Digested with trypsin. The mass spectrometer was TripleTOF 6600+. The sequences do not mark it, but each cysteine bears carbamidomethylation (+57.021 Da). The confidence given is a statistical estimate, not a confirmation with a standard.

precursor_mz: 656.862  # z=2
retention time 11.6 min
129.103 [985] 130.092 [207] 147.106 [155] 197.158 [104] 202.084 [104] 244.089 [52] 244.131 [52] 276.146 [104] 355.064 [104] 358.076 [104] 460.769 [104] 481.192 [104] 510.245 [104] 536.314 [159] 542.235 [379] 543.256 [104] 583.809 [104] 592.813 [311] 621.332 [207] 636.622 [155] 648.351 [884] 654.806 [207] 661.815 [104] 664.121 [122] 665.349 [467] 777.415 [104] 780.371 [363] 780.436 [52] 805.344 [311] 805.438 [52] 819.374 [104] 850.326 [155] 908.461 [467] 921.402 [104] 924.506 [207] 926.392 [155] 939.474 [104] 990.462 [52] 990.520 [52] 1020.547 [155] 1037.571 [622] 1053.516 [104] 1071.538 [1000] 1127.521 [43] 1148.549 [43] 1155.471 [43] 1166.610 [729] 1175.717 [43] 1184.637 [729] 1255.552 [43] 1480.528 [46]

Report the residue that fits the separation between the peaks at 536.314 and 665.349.
The gap is 129.035, which matches glutamate (E), residue mass 129.043.

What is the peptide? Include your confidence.
KLYKDEFLEK (near certain)

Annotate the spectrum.
y4+ (536.314); y5+ (665.349); y6+ (780.371); y7+ (908.461); y8+ (1071.538); y9+ (1184.637); y9++ (592.813); b6+ (777.415); b8+ (1037.571); b9+ (1166.610); b9++ (583.809); y1-H2O+ (129.103); y8-H2O+ (1053.516); b8-NH3+ (1020.547); precursor-NH3++ (648.351); internal KD (244.131)

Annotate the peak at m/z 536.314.
That peak, m/z 536.314, is y4+: the last 4 residues (FLEK), charge 1+.

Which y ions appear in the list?
y4, y5, y6, y7, y8 and y9.

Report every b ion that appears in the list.
b6, b8 and b9.

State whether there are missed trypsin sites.
The count is 2, after K1 and K4.